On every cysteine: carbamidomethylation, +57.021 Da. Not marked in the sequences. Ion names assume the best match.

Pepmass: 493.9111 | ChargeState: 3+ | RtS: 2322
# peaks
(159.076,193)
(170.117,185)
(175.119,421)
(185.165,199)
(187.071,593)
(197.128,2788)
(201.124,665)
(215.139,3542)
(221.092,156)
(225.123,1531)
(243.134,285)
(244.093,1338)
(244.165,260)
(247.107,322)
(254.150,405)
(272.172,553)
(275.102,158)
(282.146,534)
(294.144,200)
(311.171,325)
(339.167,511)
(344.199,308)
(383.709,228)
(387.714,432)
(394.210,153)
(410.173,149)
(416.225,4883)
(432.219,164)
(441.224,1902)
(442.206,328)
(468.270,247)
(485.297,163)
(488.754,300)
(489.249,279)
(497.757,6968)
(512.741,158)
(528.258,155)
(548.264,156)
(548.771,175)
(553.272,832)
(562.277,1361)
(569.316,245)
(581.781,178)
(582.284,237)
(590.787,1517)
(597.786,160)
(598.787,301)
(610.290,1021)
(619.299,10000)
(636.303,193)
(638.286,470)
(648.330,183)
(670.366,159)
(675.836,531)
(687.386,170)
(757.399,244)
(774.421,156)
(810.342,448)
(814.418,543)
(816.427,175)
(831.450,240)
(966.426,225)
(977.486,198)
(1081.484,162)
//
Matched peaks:
- y1, 175.119
- y2, 272.172
- y4, 485.297
- y6, 687.386
- y6^2, 344.199
- y7, 774.421
- y7^2, 387.714
- y8, 831.450
- y8^2, 416.225
- y9^2, 497.757
- y10^2, 562.277
- y11^2, 590.787
- y12^2, 619.299
- y13^2, 675.836
- b2, 243.134
- y4-17, 468.270
- y5-17, 569.316
- y6-17, 670.366
- y7-17, 757.399
- y8-17, 814.418
- y9-17, 977.486
- y9-18^2, 488.754
- y9-17^2, 489.249
- y10-18^2, 553.272
- y11-18^2, 581.781
- y12-18^2, 610.290
- b2-18, 225.123
- b3-18, 282.146
- b4-18, 339.167
- a2, 215.139
- int(TG), 159.076
- int(GE), 187.071
- int(YG), 221.092
- int(GGE), 244.093
- y11-18^2 M+1, 582.284
Sequence: ELGGEYGSTTGRPR [near certain, 99%]
Mods: none
Formula: C61H98N20O23
Theoretical neutral mass: 1478.7114 Da
Share of listed intensity explained: 78%
Bonds covered: 11 of 13
Species: Aquifex aeolicus
Precursor neutral mass: 1478.711 Da
Order taken from the database: G11-R12

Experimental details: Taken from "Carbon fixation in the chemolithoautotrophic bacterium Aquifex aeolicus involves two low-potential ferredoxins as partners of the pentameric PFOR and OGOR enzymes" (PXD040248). The biological material was derived from Aquifex aeolicus. Sample conditions: strain: VF5; material: cells; medium: SME mineral medium with H2/CO2 and thiosulfate; time: late exponential phase; extract: soluble fraction. Enzymatic digestion was performed using trypsin. The fragmentation method was HCD, and the measurements were made on Q Exactive.